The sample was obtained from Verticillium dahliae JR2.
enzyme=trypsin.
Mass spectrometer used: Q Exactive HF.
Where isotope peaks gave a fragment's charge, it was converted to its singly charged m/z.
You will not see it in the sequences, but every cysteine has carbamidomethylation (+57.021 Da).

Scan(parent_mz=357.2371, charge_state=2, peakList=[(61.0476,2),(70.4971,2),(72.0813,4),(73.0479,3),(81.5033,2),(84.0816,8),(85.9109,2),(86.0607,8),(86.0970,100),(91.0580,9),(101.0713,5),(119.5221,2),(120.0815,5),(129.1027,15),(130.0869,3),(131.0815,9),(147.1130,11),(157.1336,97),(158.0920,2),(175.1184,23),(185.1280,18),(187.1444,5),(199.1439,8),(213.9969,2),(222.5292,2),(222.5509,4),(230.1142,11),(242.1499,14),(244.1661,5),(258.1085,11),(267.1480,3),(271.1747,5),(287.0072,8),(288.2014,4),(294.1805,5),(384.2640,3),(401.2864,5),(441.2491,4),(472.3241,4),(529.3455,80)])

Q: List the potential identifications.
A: ALGALIR (confident)

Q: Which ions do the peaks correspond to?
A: 175.1184 is y1 | 288.2014 is y2 | 401.2864 is y3 | 472.3241 is y4 | 529.3455 is y5 | 185.1280 is b2 | 242.1499 is b3 | 158.0920 is y1-NH3 | 271.1747 is y2-NH3 | 384.2640 is y3-NH3 | 157.1336 is a2 | 86.0970 is imm L/I

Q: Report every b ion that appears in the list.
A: b2 and b3.

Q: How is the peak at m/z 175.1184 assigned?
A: The m/z 175.1184 peak is y1, meaning the last residue (R), charge 1+.

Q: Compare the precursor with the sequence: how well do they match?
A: The m/z calculates to 357.2371, so the error is +0.1 ppm.

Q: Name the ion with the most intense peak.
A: The ion at m/z 86.0970 is imm L/I, corresponding to the immonium ion of leucine or isoleucine.